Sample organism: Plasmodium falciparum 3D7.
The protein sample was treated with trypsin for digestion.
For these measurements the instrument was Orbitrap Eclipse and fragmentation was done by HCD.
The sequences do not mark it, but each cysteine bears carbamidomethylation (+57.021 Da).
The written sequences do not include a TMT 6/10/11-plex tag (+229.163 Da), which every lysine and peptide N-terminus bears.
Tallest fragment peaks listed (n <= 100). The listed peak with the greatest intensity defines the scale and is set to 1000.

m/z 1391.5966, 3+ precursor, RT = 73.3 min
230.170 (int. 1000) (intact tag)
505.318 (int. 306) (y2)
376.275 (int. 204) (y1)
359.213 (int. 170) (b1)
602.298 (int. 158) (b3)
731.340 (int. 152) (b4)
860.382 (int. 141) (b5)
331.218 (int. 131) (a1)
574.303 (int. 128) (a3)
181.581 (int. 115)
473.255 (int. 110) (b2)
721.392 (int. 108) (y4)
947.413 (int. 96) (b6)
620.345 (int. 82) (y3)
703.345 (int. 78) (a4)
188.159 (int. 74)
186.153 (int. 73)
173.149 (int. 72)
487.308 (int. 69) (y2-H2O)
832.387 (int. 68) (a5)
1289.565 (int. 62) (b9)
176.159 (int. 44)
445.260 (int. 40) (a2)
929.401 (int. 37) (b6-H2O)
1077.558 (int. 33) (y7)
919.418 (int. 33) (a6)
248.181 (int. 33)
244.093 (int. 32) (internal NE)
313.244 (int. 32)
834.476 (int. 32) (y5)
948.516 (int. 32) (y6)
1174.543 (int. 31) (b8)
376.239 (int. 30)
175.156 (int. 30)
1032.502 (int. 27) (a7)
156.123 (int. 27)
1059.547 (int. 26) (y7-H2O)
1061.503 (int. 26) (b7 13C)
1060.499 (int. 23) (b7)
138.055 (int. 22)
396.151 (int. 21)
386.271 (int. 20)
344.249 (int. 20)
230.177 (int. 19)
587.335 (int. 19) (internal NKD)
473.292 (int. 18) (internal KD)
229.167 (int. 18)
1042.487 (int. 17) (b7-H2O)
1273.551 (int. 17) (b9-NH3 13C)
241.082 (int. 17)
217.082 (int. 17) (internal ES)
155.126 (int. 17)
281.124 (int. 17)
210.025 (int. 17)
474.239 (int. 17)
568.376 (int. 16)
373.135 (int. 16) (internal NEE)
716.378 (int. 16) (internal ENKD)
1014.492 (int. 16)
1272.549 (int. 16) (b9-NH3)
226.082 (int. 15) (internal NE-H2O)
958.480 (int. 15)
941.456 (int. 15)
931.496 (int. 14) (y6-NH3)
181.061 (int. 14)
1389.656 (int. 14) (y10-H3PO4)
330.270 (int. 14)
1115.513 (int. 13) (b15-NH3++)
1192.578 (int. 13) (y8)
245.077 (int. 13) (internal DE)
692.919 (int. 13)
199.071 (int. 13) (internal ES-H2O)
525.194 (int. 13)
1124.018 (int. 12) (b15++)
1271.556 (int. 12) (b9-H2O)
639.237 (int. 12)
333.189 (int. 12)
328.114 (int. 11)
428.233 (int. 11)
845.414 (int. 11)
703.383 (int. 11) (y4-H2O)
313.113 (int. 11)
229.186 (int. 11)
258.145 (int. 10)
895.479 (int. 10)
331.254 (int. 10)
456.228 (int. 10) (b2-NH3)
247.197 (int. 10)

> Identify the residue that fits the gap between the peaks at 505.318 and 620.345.
Taking the difference yields 115.027, in agreement with aspartate (D), residue mass 115.027.

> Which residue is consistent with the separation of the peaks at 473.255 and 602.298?
The separation is 129.043, consistent with glutamate (E) at residue mass 129.043.

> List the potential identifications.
{"ENEEESLNDQNENKDEET(ph)S(ph)QDENITDEK": "99%"}

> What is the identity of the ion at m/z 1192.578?
m/z 1192.578 corresponds to y8, i.e. the last 8 residues (DENITDEK), charge 1+.

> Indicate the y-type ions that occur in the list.
y1, y2, y3, y4, y5, y6, y7 and y8.

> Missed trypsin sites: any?
Uncut after K14; total 1.

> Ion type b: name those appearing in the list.
b1, b2, b3, b4, b5, b6, b7, b8, b9 and b15.